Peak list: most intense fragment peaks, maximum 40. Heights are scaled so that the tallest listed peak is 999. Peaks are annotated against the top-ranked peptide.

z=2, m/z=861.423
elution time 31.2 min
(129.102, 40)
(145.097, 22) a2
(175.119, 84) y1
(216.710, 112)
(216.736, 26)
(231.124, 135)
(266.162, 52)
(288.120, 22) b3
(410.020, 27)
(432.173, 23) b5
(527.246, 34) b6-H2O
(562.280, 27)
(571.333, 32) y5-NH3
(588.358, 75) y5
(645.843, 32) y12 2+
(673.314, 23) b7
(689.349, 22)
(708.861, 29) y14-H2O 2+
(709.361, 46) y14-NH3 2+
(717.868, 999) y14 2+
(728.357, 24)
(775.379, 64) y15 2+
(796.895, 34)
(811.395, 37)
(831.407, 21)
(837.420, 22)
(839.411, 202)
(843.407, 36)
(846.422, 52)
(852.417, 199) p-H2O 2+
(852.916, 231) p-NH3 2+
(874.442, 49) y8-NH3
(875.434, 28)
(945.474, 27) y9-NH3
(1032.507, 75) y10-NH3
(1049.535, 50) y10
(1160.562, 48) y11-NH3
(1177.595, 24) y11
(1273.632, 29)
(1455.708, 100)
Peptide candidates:
1) TADGSLQSASSEGSRLR (confident, 99%)
PTMs: none
Molecular formula: C67H116N24O29
Bonds covered: 7 of 16

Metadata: The biological material was derived from Mus musculus. Recorded for this sample: strain: NRAS-mutated mouse melanoma cells; material: cultured melanoma cells; medium: HAM F-12 with 10% fetal bovine serum; extract: anti-ARAF immunoprecipitation, on-bead tryptic digest. Proteins were digested with trypsin. Acquisition details: instrument Q Exactive HF-X, fragmentation HCD.